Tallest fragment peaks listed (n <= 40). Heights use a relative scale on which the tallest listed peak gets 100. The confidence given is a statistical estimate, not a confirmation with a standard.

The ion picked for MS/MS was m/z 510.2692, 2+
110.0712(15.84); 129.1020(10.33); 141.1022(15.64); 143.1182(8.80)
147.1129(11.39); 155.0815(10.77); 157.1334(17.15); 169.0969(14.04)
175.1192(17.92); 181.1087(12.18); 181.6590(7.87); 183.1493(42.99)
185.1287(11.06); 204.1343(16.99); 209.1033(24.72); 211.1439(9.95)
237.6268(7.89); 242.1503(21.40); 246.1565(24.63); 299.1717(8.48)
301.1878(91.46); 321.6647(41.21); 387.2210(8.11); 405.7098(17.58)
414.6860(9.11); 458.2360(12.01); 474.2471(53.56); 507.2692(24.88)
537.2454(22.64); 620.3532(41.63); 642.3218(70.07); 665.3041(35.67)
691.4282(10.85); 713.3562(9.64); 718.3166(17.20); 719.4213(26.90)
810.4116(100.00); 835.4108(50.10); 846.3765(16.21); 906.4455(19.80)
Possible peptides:
1) LAGLQTTC[Carbamidomethyl]R [0.99]
Modified residues: carbamidomethylation on C8
Share of listed intensity explained: 20%
Organism: Mycobacterium tuberculosis
Neutral mass: 1018.524 Da
Residues the ladder does not order: T6-C8
Peaks accounted for:
- y1, 175.1192
- y4, 537.2454
- y5, 665.3041
- y7, 835.4108
- y8, 906.4455
- b2, 185.1287
- b3, 242.1503
- a2, 157.1334
Probable co-eluting peptide: PIPAPSPDAR, charge 2, m/z 510.78; its peaks: b2 211.1439, y2 246.1565, y4 458.2360, y6 642.3218, y7 713.3562, y8 810.4116

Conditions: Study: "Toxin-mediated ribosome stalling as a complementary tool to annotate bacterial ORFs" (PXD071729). In terms of species, the sample is from Mycobacterium tuberculosis H37Rv. Proteins were proteolysed with trypsin. Instrument = Orbitrap Eclipse.